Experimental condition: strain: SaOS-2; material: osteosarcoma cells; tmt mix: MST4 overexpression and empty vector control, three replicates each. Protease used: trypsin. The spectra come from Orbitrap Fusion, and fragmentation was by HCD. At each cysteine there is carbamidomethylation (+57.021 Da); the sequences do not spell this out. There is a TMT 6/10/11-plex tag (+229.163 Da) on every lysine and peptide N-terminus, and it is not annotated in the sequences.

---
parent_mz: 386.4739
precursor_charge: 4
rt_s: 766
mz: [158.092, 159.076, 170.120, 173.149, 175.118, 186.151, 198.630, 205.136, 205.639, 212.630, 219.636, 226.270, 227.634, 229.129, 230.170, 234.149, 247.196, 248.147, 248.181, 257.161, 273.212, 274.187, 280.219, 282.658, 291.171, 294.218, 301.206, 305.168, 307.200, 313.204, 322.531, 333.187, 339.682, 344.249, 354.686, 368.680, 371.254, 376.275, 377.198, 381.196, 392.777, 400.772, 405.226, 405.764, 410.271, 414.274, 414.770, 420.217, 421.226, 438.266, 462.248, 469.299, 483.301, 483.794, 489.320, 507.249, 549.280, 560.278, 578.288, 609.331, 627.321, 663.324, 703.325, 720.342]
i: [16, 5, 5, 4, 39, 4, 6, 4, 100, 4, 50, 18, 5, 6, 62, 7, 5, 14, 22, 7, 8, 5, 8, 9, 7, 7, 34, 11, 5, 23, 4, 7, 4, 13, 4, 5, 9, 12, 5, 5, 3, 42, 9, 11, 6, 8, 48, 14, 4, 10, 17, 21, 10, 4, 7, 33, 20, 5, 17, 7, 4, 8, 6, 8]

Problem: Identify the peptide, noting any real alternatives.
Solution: KPGSHASSSAR (confidence 99%)

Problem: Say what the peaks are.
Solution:
y1	175.118
y3	333.187
y4	420.217
y5	507.249
y6	578.288
b1^2	294.218
b3^2	371.254
b4^2	414.770
b5^2	483.301
b5^3	322.531
y1-NH3	158.092
y2-NH3	229.129
y6-H2O	560.278
b4-H2O^2	405.764
intact tag	230.170

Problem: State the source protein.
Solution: Splicing factor, arginine/serine-rich 19 (SCAF1, Q9H7N4), residues 561 to 571.

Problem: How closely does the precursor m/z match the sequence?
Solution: The error is -1.0 ppm, given a calculated m/z of 386.4743.

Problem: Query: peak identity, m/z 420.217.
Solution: The annotation at m/z 420.217 is y4, which stands for the last 4 residues (SSAR), charge 1+.

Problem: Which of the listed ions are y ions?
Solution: y1, y3, y4, y5 and y6.